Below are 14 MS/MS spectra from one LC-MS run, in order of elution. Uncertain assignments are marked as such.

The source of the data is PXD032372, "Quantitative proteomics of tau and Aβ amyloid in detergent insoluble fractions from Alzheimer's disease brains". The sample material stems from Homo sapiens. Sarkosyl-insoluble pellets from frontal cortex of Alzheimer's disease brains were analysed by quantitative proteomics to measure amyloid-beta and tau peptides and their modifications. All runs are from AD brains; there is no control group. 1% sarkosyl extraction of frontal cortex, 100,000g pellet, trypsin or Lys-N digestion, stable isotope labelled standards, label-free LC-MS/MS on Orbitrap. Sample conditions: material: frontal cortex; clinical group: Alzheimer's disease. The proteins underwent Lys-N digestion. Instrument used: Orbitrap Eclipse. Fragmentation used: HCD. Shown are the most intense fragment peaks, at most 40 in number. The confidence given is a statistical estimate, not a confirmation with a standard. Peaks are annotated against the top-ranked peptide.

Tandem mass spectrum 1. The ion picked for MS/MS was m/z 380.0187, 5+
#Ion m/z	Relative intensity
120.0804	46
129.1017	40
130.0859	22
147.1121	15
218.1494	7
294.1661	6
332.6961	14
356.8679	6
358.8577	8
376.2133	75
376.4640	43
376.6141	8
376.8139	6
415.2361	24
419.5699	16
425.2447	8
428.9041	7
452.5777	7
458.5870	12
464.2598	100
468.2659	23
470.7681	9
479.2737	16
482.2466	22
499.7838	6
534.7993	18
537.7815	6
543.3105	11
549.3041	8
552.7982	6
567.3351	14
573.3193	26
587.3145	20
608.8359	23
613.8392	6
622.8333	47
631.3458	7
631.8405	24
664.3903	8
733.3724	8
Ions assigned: 468.2659 (y4), 567.3351 (y5), 664.3903 (y6), 332.6961 (y6^2+), 479.2737 (b9^2+), 543.3105 (b10^2+), 470.7681 (b9-NH3^2+), 534.7993 (b10-NH3^2+), 376.6141 (parent-NH3^5+), 120.0804 (imm F), 376.8139 (parent-NH3^5+ M+1)
Peptide call: KTRSSRAGLQFPVGRVH
Match probability: 0.90
Lower-ranked matches: none close
Error: -1.6 ppm
Stretches of unproven order: K1-L9, G14-H17

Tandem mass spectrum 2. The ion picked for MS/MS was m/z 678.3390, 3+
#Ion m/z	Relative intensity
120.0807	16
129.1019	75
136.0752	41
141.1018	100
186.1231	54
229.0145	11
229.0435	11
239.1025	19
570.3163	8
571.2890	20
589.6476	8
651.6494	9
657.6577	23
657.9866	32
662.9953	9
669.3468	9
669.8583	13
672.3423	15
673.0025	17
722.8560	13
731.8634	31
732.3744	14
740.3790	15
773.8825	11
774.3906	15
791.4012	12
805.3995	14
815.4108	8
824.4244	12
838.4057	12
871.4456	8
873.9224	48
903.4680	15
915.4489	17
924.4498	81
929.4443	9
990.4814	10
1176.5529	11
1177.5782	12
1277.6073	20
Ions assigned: 239.1025 (y2), 571.2890 (y5), 773.8825 (y14^2+), 838.4057 (y15^2+), 873.9224 (y16^2+), 924.4498 (y17^2+), 731.8634 (b13^2+), 824.4244 (b15^2+), 915.4489 (y17-H2O^2+), 722.8560 (b13-H2O^2+), 815.4108 (b15-H2O^2+), 672.3423 (parent-H2O^3+), 120.0807 (imm F), 136.0752 (imm Y), 774.3906 (y14^2+ M+1)
Peptide call: K[Carbamidomethyl]TAENFRALSTGEKGFGY
Match probability: 0.35
Lower-ranked matches: [Carbamidomethyl]-KTAENFRALSTGEKGFGY (prob. 0.05); none of these (prob. 0.60)

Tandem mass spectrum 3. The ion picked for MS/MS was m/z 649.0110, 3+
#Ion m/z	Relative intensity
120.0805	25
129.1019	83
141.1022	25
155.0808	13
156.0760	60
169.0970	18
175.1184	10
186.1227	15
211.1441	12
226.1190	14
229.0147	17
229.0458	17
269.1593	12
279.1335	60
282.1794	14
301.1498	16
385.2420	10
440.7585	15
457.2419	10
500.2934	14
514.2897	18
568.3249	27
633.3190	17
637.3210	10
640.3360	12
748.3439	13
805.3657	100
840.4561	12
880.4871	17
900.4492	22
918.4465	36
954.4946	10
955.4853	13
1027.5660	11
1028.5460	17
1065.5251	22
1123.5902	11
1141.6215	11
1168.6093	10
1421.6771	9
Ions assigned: 175.1184 (y1), 633.3190 (y5), 748.3439 (y6), 805.3657 (y7), 918.4465 (y8), 1065.5251 (y9), 1421.6771 (y12), 440.7585 (b7^2+), 1027.5660 (b8), 514.2897 (b8^2+), 900.4492 (y8-H2O), 120.0805 (imm F)
Peptide call: K[Carbamidomethyl]PIKPMQFLGDEETVR
Match probability: 0.15
Lower-ranked matches: [Carbamidomethyl]-KPIKPMQFLGDEETVR (prob. 0.10); KPIK[Carbamidomethyl]PMQFLGDEETVR (prob. 0.10); none of these (prob. 0.65)

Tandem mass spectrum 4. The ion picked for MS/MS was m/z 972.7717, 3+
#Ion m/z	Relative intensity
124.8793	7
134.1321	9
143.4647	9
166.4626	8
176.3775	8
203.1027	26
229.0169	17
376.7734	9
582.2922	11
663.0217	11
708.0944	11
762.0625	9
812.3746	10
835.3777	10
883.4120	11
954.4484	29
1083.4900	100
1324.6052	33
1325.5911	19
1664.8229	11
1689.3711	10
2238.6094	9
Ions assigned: 203.1027 (y2), 812.3746 (b8), 883.4120 (b9), 954.4484 (b10), 1083.4900 (b11), 1324.6052 (b14)
Peptide call: KEAPAEGEAAEPGSPTAAEGEAASAASSTSSP at M+1
Match probability: 0.60
Lower-ranked matches: none of these (prob. 0.40)

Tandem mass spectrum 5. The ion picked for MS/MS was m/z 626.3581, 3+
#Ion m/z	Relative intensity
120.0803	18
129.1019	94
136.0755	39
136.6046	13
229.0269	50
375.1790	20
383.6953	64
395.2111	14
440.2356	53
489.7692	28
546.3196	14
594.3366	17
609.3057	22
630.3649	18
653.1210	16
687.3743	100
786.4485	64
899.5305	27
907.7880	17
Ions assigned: 630.3649 (y6), 687.3743 (y7), 786.4485 (y8), 899.5305 (y9), 594.3366 (b5), 383.6953 (b6^2+), 440.2356 (b7^2+), 489.7692 (b8^2+), 546.3196 (b9^2+), 375.1790 (b6-NH3^2+)
Peptide call: KSQIHD[Carbamidomethyl]IVLVGGSTRIP
Match probability: 0.30
Lower-ranked matches: KSQIH[Carbamidomethyl]DIVLVGGSTRIP (prob. 0.10); none of these (prob. 0.60)

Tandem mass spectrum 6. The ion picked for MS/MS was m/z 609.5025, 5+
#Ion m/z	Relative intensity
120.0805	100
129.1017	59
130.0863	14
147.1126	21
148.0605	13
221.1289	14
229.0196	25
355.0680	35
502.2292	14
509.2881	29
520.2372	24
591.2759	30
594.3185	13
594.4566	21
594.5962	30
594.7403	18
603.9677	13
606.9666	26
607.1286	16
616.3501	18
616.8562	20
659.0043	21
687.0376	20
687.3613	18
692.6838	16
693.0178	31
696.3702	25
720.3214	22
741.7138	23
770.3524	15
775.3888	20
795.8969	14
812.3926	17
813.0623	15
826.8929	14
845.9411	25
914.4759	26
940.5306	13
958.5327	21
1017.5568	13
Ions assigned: 147.1126 (y1), 1017.5568 (y8), 509.2881 (y8^2+), 616.3501 (y10^2+), 696.3702 (y11^2+), 845.9411 (y14^2+), 914.4759 (y15^2+), 659.0043 (y16^3+), 692.6838 (y17^3+), 741.7138 (y18^3+), 775.3888 (y19^3+), 520.2372 (b4), 591.2759 (b5), 720.3214 (b6), 770.3524 (b13^2+), 826.8929 (b14^2+), 129.1017 (y1-H2O), 130.0863 (y1-NH3), 687.3613 (y11-H2O^2+), 502.2292 (b4-H2O), 120.0805 (imm F), 616.8562 (y10^2+ M+1), 693.0178 (y17^3+ M+1)
Peptide call: KEFN[Deamidated]AETFTFHADIC[Carbamidomethyl]TLSEKERQIK
Match probability: 0.95
Lower-ranked matches: none close
Error: +0.1 ppm
Protein: Albumin (ALB, P02768)
Stretches of unproven order: K1-N4, A12-D13, T16-L17, S18-I24

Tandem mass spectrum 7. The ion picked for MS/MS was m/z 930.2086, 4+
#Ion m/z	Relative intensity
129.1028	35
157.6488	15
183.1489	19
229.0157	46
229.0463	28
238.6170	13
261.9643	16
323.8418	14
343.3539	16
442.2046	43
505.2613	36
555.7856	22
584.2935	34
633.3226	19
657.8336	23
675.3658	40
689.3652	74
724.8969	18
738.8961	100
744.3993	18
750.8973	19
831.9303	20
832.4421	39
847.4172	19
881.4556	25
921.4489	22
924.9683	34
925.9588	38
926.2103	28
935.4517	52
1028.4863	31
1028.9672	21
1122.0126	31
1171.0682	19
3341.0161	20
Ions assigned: 442.2046 (y4), 657.8336 (y11^2+), 935.4517 (y17^2+), 1028.4863 (y19^2+), 1171.0682 (y21^2+), 744.3993 (b7), 881.4556 (b8), 505.2613 (b9^2+), 555.7856 (b10^2+), 584.2935 (b11^2+), 689.3652 (b13^2+), 738.8961 (b14^2+), 831.9303 (b15^2+), 924.9683 (b17^2+), 925.9588 (parent-NH3^4+), 926.2103 (parent-NH3^4+ M+1)
Peptide call: KSGTRVDHQTGPIVWGEPGTN[Deamidated]GQHAFYQLIHQGT
Match probability: 0.75
Lower-ranked matches: none of these (prob. 0.25)

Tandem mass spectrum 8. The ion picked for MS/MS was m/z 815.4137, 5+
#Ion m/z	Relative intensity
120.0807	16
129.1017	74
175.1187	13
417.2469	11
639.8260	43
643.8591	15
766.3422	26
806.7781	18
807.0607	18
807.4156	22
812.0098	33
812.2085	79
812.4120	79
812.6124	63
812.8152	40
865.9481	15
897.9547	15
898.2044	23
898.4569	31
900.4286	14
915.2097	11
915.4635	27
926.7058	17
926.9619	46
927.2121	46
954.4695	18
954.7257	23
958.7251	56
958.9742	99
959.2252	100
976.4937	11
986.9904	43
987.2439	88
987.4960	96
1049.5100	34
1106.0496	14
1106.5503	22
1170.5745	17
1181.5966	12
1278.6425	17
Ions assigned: 175.1187 (y1), 417.2469 (y3), 643.8591 (y11^2+), 812.0098 (parent-NH3^5+), 812.2085 (parent-NH3^5+ M+1), 812.4120 (parent-NH3^5+ M+2), 812.6124 (parent-NH3^5+ M+3)
Peptide call: KLQDETNLRLEAEN[Deamidated]NLAAYRQEADEATLARLDLER
Match probability: 0.15
Lower-ranked matches: KLQDETN[Deamidated]LRLEAENNLAAYRQEADEATLARLDLER (prob. 0.15); KLQDETNLRLEAENN[Deamidated]LAAYRQEADEATLARLDLER (prob. 0.15); none of these (prob. 0.55)

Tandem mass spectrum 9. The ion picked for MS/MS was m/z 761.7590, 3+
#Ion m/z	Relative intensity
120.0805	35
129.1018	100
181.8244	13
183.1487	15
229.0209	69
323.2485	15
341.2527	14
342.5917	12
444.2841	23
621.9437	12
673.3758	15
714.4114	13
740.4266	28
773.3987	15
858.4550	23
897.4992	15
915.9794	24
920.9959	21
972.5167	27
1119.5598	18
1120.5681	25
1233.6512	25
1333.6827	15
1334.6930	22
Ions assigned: 444.2841 (y4), 1120.5681 (y9), 1233.6512 (y10), 1334.6930 (y11), 858.4550 (y15^2+), 341.2527 (b3), 323.2485 (b3-H2O), 120.0805 (imm F)
Peptide call: KLVINGNPITIFQ[Deamidated]ERDPSKI
Match probability: 0.55
Lower-ranked matches: KLVINGN[Deamidated]PITIFQERDPSKI (prob. 0.10); KLVIN[Deamidated]GNPITIFQERDPSKI (prob. 0.05); none of these (prob. 0.30)

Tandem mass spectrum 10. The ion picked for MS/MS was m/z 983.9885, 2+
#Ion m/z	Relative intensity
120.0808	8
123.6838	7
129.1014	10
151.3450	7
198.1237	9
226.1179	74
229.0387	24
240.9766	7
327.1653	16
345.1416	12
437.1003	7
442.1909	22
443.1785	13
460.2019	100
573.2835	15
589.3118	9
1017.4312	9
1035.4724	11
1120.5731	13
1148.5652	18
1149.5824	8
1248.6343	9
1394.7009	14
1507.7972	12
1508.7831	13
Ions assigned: 460.2019 (y4), 573.2835 (y5), 589.3118 (b5), 1035.4724 (b9), 1148.5652 (b10), 1394.7009 (b12), 1507.7972 (b13), 345.1416 (y3-H2O), 442.1909 (y4-H2O), 443.1785 (y4-NH3), 1120.5731 (a10), 198.1237 (int(PQ-CO)), 226.1179 (int(PQ)), 327.1653 (int(PQT)), 120.0808 (imm F)
Peptide call: [Carbamidomethyl]-KAQGFTEDTIVFLPQTD
Match probability: 0.25
Lower-ranked matches: K[Carbamidomethyl]AQGFTEDTIVFLPQTD (prob. 0.05); none of these (prob. 0.70)

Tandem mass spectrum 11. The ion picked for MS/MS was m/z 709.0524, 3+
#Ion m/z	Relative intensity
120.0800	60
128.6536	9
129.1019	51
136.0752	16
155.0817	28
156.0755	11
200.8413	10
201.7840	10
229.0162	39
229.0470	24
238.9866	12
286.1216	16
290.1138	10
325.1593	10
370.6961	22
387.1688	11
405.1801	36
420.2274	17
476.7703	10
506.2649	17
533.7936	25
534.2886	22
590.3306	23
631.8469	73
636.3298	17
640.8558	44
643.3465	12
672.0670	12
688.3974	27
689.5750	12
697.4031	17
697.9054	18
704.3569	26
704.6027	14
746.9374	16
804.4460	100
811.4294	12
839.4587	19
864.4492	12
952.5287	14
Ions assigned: 405.1801 (y4), 506.2649 (b4), 370.6961 (b6^2+), 839.4587 (b7), 420.2274 (b7^2+), 952.5287 (b8), 476.7703 (b8^2+), 533.7936 (b9^2+), 590.3306 (b10^2+), 640.8558 (b11^2+), 697.4031 (b12^2+), 746.9374 (b13^2+), 804.4460 (b14^2+), 290.1138 (y3-H2O), 387.1688 (y4-H2O), 120.0800 (b2-NH3^2+), 631.8469 (b11-H2O^2+), 688.3974 (b12-H2O^2+), 155.0817 (int(PG)), 286.1216 (int(PGM)), 136.0752 (imm Y), 697.9054 (b12^2+ M+1)
Peptide call: RVYSPHVLNLTLVDLPGMT
Match probability: 0.99
Lower-ranked matches: none close
Error: -2.2 ppm
Protein: Dynamin-1 (DNM1, Q05193)
Stretches of unproven order: R1-S4, P5-H6, P16-T19

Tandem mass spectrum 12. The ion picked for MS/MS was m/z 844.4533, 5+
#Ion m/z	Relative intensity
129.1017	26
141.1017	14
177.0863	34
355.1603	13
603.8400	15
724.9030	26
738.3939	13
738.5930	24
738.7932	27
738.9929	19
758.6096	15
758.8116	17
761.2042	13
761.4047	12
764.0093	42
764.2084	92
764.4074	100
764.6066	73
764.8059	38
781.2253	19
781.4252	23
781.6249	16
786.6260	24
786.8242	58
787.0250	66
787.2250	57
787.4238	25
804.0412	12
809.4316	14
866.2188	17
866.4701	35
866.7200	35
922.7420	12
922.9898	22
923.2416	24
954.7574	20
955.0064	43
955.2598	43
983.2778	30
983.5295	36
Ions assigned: 177.0863 (y2), 603.8400 (b10^2+), 724.9030 (b12^2+)
Peptide call: KH[Carbamidomethyl]VPRAVFVDLEPTVIDEVRTGTYRQLFHPEQLITG
Match probability: 0.20
Lower-ranked matches: KHVPRAVFVD[Carbamidomethyl]LEPTVIDEVRTGTYRQLFHPEQLITG (prob. 0.10); none of these (prob. 0.70)

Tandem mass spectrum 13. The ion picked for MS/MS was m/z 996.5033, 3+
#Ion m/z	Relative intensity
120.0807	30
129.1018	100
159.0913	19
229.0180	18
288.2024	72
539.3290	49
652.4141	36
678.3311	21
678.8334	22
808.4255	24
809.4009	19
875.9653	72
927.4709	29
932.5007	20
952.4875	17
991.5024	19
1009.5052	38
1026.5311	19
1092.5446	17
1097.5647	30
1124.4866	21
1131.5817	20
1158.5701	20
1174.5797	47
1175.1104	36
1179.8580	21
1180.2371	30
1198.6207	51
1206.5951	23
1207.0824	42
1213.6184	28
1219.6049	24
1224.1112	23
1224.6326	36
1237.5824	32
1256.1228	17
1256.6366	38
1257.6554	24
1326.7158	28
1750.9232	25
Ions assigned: 539.3290 (y5), 652.4141 (y6), 927.4709 (y8), 1026.5311 (y9), 1097.5647 (y10), 1198.6207 (y11), 1326.7158 (y12), 1750.9232 (y16), 875.9653 (y16^2+), 932.5007 (y17^2+), 1124.4866 (b9), 1237.5824 (b10), 1009.5052 (y9-NH3), 120.0807 (imm F), 159.0913 (imm W)
Peptide call: KN[Ammonia-loss]SSYFVEWIPNNVKTAVC[Carbamidomethyl]DIPPRGL
Match probability: 0.35
Lower-ranked matches: none of these (prob. 0.65)

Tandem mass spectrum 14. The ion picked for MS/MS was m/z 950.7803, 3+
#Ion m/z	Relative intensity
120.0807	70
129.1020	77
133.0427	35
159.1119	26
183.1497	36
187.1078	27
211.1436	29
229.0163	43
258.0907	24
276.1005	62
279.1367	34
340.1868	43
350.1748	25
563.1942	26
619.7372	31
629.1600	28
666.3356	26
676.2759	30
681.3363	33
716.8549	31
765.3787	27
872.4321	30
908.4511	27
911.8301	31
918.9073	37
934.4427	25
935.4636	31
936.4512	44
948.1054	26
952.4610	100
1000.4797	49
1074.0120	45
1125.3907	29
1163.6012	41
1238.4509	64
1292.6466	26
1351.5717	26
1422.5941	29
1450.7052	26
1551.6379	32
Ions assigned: 276.1005 (y2), 765.3787 (b13^2+), 936.4512 (b17^2+), 1000.4797 (b18^2+), 1074.0120 (b19^2+), 258.0907 (y2-H2O), 120.0807 (imm F), 133.0427 (imm C(cam))
Peptide call: KAIH[Carbamidomethyl]YALNC[Carbamidomethyl]C[Carbamidomethyl]GLAGGVEQFISDIC[Carbamidomethyl]P
Match probability: 0.25
Lower-ranked matches: KAIHYALNC[Carbamidomethyl]C[Carbamidomethyl]GLAGGVE[Carbamidomethyl]QFISDIC[Carbamidomethyl]P (prob. 0.10); none of these (prob. 0.65)